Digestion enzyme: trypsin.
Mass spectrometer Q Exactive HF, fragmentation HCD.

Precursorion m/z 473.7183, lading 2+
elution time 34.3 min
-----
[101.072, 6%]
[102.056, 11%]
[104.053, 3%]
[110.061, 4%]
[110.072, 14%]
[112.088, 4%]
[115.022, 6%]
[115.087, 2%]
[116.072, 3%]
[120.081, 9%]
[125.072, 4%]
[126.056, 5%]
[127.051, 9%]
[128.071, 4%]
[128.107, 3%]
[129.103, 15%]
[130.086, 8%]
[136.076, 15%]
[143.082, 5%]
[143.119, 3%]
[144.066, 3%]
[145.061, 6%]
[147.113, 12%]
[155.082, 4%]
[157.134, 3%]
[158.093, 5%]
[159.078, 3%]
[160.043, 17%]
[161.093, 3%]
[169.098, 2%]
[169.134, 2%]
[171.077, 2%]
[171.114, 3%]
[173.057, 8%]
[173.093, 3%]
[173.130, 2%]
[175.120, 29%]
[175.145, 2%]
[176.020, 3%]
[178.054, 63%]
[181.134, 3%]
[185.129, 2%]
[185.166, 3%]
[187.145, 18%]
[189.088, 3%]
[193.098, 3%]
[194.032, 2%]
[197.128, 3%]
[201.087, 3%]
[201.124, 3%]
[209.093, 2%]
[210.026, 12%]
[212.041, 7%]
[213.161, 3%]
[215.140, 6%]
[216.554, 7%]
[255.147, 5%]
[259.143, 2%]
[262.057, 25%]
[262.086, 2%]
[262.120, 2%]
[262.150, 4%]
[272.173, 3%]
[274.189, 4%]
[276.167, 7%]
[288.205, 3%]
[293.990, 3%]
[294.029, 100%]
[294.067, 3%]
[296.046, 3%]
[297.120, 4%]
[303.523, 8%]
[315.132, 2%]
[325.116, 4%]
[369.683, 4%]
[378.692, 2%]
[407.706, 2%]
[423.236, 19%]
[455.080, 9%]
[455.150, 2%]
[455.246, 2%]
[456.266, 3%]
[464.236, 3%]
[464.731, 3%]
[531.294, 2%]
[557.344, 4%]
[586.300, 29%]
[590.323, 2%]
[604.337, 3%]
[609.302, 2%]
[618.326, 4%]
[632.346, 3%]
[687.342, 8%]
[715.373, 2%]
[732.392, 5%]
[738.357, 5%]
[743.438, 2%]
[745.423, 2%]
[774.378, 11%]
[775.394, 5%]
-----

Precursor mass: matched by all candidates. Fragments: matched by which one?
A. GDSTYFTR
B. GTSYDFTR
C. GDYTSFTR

Answer: A
Matched b and y ions: 7 for A, 4 for B and 5 for C.

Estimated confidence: firm, 99%
Explained peaks: 175.120 = y1; 276.167 = y2; 423.236 = y3; 586.300 = y4; 687.342 = y5; 774.378 = y6; 173.057 = b2; 158.093 = y1-NH3; 259.143 = y2-NH3; 378.692 = y6-H2O 2+; 145.061 = a2; 112.088 = imm R-NH3; 120.081 = imm F; 136.076 = imm Y